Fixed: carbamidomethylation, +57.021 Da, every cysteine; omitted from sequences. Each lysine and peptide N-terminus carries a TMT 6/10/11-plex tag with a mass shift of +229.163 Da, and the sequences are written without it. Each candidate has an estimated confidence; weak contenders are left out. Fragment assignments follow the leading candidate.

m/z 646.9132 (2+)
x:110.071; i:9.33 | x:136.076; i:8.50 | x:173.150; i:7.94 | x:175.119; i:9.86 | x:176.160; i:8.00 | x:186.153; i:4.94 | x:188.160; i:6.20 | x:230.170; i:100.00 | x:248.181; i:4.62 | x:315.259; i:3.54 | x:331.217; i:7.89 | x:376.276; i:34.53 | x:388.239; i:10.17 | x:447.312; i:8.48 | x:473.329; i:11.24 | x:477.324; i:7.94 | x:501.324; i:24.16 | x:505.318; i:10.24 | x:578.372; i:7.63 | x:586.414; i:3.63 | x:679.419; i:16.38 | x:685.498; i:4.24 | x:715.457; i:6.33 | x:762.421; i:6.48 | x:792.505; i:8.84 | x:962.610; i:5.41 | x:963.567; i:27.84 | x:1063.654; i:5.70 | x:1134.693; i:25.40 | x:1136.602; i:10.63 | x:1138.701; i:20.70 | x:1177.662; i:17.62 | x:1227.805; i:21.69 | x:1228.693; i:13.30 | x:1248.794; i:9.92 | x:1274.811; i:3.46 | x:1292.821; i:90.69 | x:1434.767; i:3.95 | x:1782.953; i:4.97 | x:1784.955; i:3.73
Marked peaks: y1 = 376.276 | y2 = 477.324 | y3 = 578.372 | y4 = 679.419 | y5 = 792.505 | y7 = 962.610 | b1 = 331.217 | b2 = 388.239 | b3 = 501.324 | b5 = 715.457 | a3 = 473.329 | precursor = 1292.821 | cleaved tag = 230.170
Interpretation: TGLITTTK, probability 0.99
Error: +0.1 ppm
Matched intensity: 56%
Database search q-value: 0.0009
Protein: Protocadherin Fat 2 (FAT2, Q9NYQ8)
Protein positions: 412-419
Order not fixed by the main ion series: none

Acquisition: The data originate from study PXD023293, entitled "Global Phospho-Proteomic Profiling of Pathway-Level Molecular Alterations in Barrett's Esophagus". The sample was sourced from Homo sapiens. Conditions of this sample: material: esophageal biopsy; multiplexed: Barrett's esophagus, paired adjacent normal and non-Barrett's control biopsies. The peptides result from digestion with trypsin. The measurements were made on Q Exactive HF-X. Note that fragments of known charge are reported as if singly charged.